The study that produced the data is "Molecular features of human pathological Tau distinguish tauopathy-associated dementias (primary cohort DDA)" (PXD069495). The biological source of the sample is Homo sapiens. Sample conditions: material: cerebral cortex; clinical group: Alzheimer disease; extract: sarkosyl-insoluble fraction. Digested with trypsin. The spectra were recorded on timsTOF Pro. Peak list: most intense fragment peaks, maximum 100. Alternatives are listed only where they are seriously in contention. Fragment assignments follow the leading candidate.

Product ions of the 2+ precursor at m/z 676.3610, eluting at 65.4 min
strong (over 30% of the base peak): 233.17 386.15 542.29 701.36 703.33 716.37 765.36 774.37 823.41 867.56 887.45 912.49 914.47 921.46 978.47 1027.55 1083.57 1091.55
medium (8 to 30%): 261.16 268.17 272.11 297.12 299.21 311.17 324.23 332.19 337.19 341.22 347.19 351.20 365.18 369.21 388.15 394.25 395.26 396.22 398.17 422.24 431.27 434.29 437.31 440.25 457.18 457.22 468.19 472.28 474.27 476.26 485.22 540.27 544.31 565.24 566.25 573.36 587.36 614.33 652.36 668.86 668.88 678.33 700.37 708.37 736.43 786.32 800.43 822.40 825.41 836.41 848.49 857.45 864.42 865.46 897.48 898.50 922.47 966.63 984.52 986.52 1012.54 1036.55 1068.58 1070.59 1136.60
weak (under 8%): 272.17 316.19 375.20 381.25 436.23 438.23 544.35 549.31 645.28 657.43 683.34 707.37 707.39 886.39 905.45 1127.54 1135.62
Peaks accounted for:
| m/z | ion |
|---|---|
| 565.24 | y4+ |
| 678.33 | y5+ |
| 765.36 | y6+ |
| 864.42 | y7+ |
| 921.46 | y8+ |
| 978.47 | y9+ |
| 1091.55 | y10+ |
| 261.16 | b2+ |
| 431.27 | b4+ |
| 587.36 | b6+ |
| 614.33 | y5-CH4SO+ |
| 701.36 | y6-CH4SO+ |
| 800.43 | y7-CH4SO+ |
| 857.45 | y8-CH4SO+ |
| 914.47 | y9-CH4SO+ |
| 1027.55 | y10-CH4SO+ |
| 1012.54 | b10-H2O+ |
| 233.17 | a2+ |
| 341.22 | internal ILGG |
Assignment: FILGGVSLNEM(+15.99)R, probability 99%
Mods: oxidation on M11
Chemical formula: C59H98N16O18S
Theoretical neutral mass: 1350.6966 Da
Bond coverage: 7 of 11
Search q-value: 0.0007
Source protein: Syntaxin-binding protein 1 (STXBP1, P61764)
Measured neutral mass: 1350.707 Da
Termini: one end was not made by the enzyme